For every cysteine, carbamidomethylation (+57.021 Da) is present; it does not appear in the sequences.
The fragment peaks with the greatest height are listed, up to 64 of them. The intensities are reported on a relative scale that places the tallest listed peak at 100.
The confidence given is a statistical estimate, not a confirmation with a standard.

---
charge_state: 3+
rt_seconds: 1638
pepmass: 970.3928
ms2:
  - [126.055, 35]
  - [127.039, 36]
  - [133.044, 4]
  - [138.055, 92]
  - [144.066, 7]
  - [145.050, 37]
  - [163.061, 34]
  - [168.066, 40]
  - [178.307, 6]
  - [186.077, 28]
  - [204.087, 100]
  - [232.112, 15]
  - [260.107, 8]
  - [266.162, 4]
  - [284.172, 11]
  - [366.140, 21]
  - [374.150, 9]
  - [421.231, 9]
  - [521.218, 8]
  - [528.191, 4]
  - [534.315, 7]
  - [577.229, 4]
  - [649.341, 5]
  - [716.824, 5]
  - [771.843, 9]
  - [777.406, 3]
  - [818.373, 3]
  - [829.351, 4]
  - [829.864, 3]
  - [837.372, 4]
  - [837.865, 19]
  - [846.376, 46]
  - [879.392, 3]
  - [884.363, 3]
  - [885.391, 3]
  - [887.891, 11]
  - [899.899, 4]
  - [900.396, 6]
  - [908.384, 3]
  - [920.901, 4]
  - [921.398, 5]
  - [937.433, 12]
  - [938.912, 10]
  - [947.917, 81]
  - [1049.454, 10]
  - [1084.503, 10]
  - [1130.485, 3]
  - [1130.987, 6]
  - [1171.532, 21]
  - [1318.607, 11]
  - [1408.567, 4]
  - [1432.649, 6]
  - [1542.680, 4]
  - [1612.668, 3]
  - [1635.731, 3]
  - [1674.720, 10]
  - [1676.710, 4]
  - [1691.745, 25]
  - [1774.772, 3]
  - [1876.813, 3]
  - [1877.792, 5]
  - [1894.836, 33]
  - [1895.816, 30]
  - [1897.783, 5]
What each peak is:
oxonium HexNAc: 204.087
oxonium HexNAc fragment: 138.055
Y1++: 947.917
Y0++: 846.376
oxonium HexNAc-2H2O: 168.066
Y1: 1894.836
oxonium HexNAc-H2O: 186.077
Y0: 1691.745
oxonium HexHexNAc: 366.140
y9: 1171.532
a2: 232.112
y7: 937.433
y2: 284.172
y10: 1318.607
y8: 1084.503
Y2++: 1049.454
y3: 421.231
b3: 374.150
b4: 521.218
b2: 260.107
y4: 534.315
oxonium HexNAc fragment: 144.066
y11: 1432.649
Y3++ isotope: 1130.987
y11++: 716.824
y5: 649.341
oxonium Hex2HexNAc: 528.191
a1: 133.044
y2-H2O: 266.162
b11: 1408.567
Y3++: 1130.485
y6: 777.406
Possible peptides:
#1 CVN[Glycan:HexNAc2Hex5]FSFCQDLHHK picked at isotope +1 | 0.90
Modifications: an N-glycan of composition HexNAc2Hex5 on N3; Calculated monoisotopic mass: 2907.1573 Da; Share of listed intensity explained: 67%; From protein: Insulin receptor (INSR, P06213); Position in protein: 280-292; Species: Homo sapiens; Order taken from the database: C1-V2, H12-K13

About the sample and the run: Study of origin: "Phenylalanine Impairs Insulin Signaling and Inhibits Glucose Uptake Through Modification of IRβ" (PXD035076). Sample origin: Homo sapiens. Protease: trypsin. The spectra come from Orbitrap Fusion Lumos, and fragmentation was by HCD.